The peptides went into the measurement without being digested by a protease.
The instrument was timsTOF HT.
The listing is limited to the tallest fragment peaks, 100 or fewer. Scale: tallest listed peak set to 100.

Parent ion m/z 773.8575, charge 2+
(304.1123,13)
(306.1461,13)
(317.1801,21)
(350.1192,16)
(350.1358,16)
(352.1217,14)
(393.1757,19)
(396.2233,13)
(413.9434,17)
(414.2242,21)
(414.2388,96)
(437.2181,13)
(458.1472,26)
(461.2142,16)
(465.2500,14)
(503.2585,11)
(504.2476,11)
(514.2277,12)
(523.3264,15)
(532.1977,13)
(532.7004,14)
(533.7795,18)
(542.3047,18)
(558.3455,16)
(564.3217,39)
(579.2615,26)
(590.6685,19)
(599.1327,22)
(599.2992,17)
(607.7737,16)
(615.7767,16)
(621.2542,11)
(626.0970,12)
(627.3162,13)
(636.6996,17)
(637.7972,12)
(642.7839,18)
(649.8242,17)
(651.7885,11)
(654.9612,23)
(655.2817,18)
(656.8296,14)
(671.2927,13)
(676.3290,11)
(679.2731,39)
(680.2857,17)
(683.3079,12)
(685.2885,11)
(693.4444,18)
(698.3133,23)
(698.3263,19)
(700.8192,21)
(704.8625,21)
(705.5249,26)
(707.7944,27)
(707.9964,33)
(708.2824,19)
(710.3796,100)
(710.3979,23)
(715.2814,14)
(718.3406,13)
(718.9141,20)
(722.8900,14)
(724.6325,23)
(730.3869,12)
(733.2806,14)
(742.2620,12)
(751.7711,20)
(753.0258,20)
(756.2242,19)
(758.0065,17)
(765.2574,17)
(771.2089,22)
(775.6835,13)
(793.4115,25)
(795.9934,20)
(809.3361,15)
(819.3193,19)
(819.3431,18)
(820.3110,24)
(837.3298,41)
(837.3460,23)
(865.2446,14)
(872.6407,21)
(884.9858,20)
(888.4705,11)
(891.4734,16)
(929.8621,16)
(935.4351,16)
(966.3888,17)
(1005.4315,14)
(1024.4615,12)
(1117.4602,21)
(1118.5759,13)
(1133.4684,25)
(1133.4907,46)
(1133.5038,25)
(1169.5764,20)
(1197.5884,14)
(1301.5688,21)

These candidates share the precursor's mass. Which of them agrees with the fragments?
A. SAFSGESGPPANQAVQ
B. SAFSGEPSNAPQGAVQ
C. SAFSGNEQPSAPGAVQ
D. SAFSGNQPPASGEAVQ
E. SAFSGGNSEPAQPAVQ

SAFSGGNSEPAQPAVQ, choice E.

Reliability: 0.99
Annotated peaks: 306.15: b_3; 317.18: y_3; 393.18: b_4; 396.22: y_4-18; 414.24: y_4; 621.25: b_7; 708.28: b_8; 710.38: y_7; 809.34: a_9; 819.32: b_9-18; 820.31: b_9-17; 837.33: b_9; 1005.43: b_11; 1133.49: b_12; 1301.57: b_14